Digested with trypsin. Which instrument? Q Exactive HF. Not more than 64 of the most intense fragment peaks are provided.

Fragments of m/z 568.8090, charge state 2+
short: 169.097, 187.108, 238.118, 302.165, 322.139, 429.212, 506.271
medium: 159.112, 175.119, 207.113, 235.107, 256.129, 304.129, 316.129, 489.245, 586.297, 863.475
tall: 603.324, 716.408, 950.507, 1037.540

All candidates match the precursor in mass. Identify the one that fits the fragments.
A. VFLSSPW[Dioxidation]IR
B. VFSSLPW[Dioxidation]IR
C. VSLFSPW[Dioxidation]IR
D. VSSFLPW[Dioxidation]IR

D - VSSFLPW[Dioxidation]IR. A count of matched b and y ions gives 5 for A, 6 for B, 7 for C and 9 for D.

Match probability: 0.85
Ion assignments:
159.112: a2
169.097: b2-H2O
175.119: y1
187.108: b2
207.113: internal-SF-CO
235.107: internal-SF
256.129: b3-H2O
302.165: y4++
304.129: internal-SSF-H2O
316.129: internal-PW[Dioxidation]
322.139: internal-SSF
429.212: internal-LPW[Dioxidation]
489.245: y3-NH3
506.271: y3
586.297: y4-NH3
603.324: y4
716.408: y5
863.475: y6
950.507: y7
1037.540: y8